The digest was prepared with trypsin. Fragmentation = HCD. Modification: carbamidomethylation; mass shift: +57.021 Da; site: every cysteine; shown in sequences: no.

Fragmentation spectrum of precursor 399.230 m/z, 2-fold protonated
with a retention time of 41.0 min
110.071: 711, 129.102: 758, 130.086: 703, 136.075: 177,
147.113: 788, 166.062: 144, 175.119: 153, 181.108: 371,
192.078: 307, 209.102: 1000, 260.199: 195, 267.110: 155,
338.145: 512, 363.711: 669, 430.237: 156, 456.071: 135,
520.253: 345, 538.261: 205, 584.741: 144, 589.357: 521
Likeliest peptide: AHEISLK
Confidence in the match: 98%
Next best: -
Modified residues: none | Molecular formula: C35H60N10O11 | Share of listed intensity explained: 85% | Cleavages seen: 5 of 6 | Precursor neutral mass: 796.445 Da | Residues whose order the peaks leave open: I4-S5
Peak labels:
m/z 209.102: b2
m/z 147.113: y1
m/z 129.102: y1-H2O
m/z 110.071: immonium H
m/z 130.086: y1-NH3
m/z 363.711: y6(2+)
m/z 589.357: y5
m/z 338.145: b3
m/z 181.108: a2
m/z 520.253: b5-H2O
m/z 538.261: b5
m/z 260.199: y2
m/z 267.110: int(HE)